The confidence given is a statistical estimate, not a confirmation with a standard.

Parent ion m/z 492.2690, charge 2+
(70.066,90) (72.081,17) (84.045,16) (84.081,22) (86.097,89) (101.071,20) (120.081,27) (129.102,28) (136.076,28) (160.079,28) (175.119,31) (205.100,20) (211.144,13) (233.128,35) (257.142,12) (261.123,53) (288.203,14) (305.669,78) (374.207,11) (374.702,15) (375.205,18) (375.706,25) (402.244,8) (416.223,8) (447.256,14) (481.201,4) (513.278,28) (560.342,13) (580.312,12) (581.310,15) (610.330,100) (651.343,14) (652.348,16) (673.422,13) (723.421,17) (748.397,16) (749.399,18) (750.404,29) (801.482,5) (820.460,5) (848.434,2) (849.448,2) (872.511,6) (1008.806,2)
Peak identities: 175.119 -> y1 +R, 416.223 -> y4 +PSG, 513.278 -> y5 +P, 257.142 -> y5++, 610.330 -> y6 +P, 305.669 -> y6++, 723.421 -> y7 +L, 820.460 -> y8 +P, 261.123 -> b2 +YP, 374.207 -> b3 +L, 233.128 -> a2, 211.144 -> int PL, 70.066 -> imm(P), 86.097 -> imm(L/I), 136.076 -> imm(Y)
Sequence: YPLPPPSGR
P(correct): 0.99
Calculated monoisotopic mass: 982.5236 Da
Error: -0.2 ppm
Share of listed intensity explained: 58%
Backbone bonds with an ion: 6 of 8
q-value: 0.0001
Precursor neutral mass: 982.523 Da
Stretches of unproven order: P6-G8

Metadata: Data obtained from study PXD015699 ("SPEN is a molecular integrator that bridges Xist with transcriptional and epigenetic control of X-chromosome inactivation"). The sample was taken from Mus musculus. Conditions of this sample: material: nuclear extract; extract: GFP-trap immunoprecipitate. The digestion used trypsin. Tandem mass spectra were obtained on Q Exactive HF-X by means of HCD fragmentation.